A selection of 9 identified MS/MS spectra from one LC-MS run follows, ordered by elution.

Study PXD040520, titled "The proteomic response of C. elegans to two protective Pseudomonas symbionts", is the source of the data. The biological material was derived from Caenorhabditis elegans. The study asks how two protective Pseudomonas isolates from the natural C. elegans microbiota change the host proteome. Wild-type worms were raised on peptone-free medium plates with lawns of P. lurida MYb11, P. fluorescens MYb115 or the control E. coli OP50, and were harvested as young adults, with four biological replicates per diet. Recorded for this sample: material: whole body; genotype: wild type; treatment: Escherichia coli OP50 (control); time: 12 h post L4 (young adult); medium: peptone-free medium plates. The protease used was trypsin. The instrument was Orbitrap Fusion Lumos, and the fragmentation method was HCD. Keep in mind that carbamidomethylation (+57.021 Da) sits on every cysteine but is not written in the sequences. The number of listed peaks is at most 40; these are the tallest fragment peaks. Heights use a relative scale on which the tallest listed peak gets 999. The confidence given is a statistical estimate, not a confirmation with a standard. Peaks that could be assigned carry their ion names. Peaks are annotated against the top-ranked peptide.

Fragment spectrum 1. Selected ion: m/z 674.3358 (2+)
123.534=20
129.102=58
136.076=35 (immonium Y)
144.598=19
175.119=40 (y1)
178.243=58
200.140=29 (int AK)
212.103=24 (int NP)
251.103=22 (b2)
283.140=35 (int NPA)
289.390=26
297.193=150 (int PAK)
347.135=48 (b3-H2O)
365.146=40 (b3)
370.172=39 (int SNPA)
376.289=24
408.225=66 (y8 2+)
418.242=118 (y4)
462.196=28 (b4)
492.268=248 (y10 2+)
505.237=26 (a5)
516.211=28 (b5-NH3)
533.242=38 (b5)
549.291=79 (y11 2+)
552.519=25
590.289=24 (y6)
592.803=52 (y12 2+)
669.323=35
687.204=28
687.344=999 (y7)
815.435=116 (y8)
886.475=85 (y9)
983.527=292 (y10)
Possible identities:
- YSNPAKPGDTAAR	almost certain
Molecular formula: C57H90N18O20
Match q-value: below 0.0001
Protein: Cytochrome c oxidase subunit 4 (CELE_F36A2.7, P90860)
Position in protein: 58-70
Residues the ladder does not order: G8-D9, T10-A12

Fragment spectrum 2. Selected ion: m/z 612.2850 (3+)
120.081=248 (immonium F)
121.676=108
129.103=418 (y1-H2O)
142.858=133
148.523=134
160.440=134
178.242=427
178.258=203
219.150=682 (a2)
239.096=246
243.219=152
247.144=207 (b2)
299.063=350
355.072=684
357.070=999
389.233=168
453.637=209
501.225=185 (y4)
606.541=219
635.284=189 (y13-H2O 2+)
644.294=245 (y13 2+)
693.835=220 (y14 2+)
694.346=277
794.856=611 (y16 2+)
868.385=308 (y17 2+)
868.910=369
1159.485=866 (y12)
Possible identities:
- VFSDVKPGTSSGGDHGCK	highly likely
Molecular formula: C76H119N23O28S
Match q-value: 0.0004
Protein: Probable elongation factor 1-beta/1-delta 2 (eef-1B.2, Q9U2H9)
Position in protein: 33-50
Residues the ladder does not order: S3-D4, P7-D14, H15-K18

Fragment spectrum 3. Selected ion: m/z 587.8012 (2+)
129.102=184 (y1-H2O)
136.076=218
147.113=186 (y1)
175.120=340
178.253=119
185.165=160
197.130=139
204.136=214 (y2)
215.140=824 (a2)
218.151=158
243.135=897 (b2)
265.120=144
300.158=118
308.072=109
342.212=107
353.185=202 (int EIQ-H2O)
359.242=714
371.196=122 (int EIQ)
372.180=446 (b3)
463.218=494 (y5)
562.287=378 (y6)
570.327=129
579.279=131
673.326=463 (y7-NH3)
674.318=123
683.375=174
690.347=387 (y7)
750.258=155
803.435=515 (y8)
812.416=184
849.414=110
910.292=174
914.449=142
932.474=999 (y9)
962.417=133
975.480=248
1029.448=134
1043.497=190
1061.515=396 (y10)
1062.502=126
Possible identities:
- IEEIQVSGDGK	almost certain
Molecular formula: C49H83N13O20
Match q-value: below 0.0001
Protein: Protein BCCIP homolog (ZK1127.4, Q23402)
Position in protein: 175-185
Residues the ladder does not order: S7-D9

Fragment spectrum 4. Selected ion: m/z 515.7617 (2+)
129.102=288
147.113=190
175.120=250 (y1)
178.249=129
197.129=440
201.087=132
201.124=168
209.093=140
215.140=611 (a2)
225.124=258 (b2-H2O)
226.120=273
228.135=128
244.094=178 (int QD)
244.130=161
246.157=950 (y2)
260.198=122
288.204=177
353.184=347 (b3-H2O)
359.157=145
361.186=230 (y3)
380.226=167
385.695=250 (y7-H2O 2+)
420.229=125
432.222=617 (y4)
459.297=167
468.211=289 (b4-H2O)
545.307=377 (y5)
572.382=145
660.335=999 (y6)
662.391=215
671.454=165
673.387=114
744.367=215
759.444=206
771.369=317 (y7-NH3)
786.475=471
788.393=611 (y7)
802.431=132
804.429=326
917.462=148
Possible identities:
- ELQDIADAR	almost certain
Molecular formula: C42H71N13O17
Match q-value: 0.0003
Protein: Protein PFC0760c-like (CELE_T12D8.9, G5EFT0)
Position in protein: 628-636
Residues the ladder does not order: E1-L2

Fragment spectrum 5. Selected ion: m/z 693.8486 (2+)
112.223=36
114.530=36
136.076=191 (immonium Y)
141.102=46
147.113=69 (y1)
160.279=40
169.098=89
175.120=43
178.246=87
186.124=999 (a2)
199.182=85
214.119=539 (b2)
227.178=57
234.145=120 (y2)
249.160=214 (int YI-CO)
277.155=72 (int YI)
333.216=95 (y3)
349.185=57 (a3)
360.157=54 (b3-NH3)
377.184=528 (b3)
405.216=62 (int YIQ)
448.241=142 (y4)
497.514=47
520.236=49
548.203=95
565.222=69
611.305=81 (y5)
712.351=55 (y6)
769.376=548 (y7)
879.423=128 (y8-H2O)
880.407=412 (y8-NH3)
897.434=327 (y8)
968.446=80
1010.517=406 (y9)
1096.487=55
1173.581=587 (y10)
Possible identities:
- NVYIQGTYDVSK	almost certain
Molecular formula: C62H95N15O21
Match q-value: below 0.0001
Protein: DUF7596 domain-containing protein (C01B10.11, Q3Y3Z9)
Position in protein: 150-161
Residues the ladder does not order: N1-V2

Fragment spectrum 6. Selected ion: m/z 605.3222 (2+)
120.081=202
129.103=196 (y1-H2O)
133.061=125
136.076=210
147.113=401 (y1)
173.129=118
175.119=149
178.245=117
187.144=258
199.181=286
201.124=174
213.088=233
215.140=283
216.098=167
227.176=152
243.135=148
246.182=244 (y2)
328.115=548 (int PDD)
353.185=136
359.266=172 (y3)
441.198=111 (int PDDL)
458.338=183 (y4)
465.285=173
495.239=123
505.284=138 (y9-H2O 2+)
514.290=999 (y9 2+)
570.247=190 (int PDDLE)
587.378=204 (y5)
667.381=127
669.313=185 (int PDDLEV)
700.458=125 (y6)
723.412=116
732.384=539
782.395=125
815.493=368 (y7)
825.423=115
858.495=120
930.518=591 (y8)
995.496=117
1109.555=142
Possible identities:
- (pyro)-QAPDDLEVLVK	almost certain
Molecular formula: C54H88N12O19
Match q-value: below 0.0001
Protein: Calponin-homology (CH) domain-containing protein (fln-1, U4PBJ9)
Position in protein: 520-530
Residues the ladder does not order: Q1-A2

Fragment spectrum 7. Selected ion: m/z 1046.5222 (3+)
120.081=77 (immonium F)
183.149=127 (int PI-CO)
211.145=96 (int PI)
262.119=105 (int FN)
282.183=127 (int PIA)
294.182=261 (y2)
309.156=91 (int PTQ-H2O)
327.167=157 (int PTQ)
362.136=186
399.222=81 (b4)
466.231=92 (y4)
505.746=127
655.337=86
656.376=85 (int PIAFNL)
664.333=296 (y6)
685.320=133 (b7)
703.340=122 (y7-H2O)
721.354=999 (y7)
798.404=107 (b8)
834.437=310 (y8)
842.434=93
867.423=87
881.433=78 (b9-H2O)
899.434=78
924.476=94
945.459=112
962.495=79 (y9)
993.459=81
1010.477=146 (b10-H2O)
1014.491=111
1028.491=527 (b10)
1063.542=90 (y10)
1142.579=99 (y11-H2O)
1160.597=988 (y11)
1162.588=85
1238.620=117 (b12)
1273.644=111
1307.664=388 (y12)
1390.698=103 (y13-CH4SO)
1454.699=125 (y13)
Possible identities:
- SPITGNDLTEPIAFNLM(ox)FPTQIGPTGDFK	almost certain
Molecular formula: C142H217N33O45S
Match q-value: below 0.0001
Protein: Glycine--tRNA ligase (gars-1, Q10039)
Position in protein: 275-303
Residues the ladder does not order: S1-T4, G5-D7, T9-E10, P11-I12, A13-L16, P24-T25, G26-D27, F28-K29

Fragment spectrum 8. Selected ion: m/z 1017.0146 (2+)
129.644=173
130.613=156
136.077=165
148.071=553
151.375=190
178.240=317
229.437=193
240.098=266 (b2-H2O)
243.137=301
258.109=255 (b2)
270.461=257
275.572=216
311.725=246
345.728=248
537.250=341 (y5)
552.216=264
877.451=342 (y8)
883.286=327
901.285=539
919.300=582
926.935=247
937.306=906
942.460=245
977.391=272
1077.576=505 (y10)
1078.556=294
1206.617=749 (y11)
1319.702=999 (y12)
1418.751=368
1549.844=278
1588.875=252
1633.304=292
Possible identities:
- EQLDEVLETVNLLGSMSR	highly likely
Molecular formula: C85H145N23O32S
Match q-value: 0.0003
Protein: Serine palmitoyltransferase 2 (sptl-2, Q20375)
Position in protein: 524-541
Residues the ladder does not order: E1-Q2, L3-V6, T9-V10, N11-L13, G14-R18

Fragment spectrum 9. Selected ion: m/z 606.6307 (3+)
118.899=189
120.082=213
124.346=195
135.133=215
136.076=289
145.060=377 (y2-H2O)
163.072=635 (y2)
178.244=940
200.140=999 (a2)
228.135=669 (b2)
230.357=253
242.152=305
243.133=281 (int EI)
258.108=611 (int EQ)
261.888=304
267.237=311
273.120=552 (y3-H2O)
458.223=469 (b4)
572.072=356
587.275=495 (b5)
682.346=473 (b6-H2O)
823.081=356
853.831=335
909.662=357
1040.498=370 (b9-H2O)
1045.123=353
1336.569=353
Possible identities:
- NLTEEIEQTVQEIQGS	highly likely
Molecular formula: C75H124N20O32
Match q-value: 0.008
Protein: Tropomyosin isoforms c/e (lev-11, Q27249)
Position in protein: 241-256
Residues the ladder does not order: N1-L2, T3-E4, I6-Q14, G15-S16